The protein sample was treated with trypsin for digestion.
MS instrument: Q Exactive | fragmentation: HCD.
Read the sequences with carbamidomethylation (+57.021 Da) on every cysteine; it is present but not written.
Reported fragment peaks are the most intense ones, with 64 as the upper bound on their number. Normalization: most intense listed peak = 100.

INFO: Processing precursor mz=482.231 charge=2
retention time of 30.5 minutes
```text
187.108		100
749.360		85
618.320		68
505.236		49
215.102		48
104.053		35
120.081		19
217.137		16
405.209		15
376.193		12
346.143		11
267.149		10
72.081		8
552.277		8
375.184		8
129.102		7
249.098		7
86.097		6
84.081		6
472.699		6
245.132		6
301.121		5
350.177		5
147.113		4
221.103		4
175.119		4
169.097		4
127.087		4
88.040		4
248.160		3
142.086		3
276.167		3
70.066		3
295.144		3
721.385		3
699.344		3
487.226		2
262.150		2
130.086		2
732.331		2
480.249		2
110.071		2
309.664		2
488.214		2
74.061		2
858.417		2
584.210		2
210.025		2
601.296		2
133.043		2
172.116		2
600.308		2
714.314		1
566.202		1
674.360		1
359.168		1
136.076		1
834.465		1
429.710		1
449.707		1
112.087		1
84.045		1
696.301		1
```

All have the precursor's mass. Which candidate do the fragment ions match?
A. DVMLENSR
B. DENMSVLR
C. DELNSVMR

Chosen: A (DVMLENSR).

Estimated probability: 0.99
Fragment annotation:
187.108	a2
749.360	y6
618.320	y5
505.236	y4
215.102	b2
104.053	Imm-M
217.137	internal ML-CO
376.193	y3
346.143	b3
72.081	Imm-V
375.184	y6 2+
86.097	Imm-L/I
245.132	internal ML
175.119	y1
88.040	a1
487.226	y4-H2O
262.150	y2
732.331	y6-NH3
309.664	y5 2+
488.214	y4-NH3
601.296	y5-NH3
600.308	y5-H2O
359.168	y3-NH3
112.087	Imm-R-NH3
84.045	Imm-E-H2O